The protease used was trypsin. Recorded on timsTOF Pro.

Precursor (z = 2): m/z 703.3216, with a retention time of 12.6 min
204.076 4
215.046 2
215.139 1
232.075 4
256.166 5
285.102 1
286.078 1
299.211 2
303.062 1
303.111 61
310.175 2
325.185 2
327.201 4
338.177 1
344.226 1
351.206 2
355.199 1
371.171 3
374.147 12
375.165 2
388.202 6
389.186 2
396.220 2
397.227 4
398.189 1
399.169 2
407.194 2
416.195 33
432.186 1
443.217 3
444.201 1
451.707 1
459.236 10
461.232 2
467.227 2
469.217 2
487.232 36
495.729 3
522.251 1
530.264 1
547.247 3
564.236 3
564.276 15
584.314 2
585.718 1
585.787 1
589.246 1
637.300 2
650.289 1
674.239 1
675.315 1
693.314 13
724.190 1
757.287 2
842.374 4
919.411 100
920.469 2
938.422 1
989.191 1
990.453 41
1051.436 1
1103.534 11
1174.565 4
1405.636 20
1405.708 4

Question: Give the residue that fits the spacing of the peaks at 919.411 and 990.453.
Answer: The gap is 71.042, which matches alanine (A), residue mass 71.037.

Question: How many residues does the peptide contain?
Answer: It has 12 residues.

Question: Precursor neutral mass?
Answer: That works out to 1404.629 Da: (m/z − 1.00728) × 2.

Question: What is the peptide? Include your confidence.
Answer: C[+57.0215]AALAPEEPEYR
Estimated confidence: high
Other possibilities: none

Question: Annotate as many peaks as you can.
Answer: y2 at 338.18, y3 at 467.23, y4 at 564.28, y5 at 693.31, y7 at 919.41, y8 at 990.45, y8++ at 495.73, y9 at 1103.53, y10 at 1174.57, b2 at 232.08, b3 at 303.11, b4 at 416.20, b5 at 487.23, b8 at 842.37, y4-NH3 at 547.25, y5-H2O at 675.32, b3-H2O at 285.10, b4-H2O at 398.19, b5-H2O at 469.22, a2 at 204.08, a4 at 388.20, a5 at 459.24, precursor at 1405.64, int AAL at 256.17, int AALA at 327.20

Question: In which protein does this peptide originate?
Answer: Uncharacterized protein (Amuc_2123, B2UPQ4), residues 186 to 197.

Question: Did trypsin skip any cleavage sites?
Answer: No missed cleavages.

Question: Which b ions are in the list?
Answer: b2, b3, b4, b5 and b8.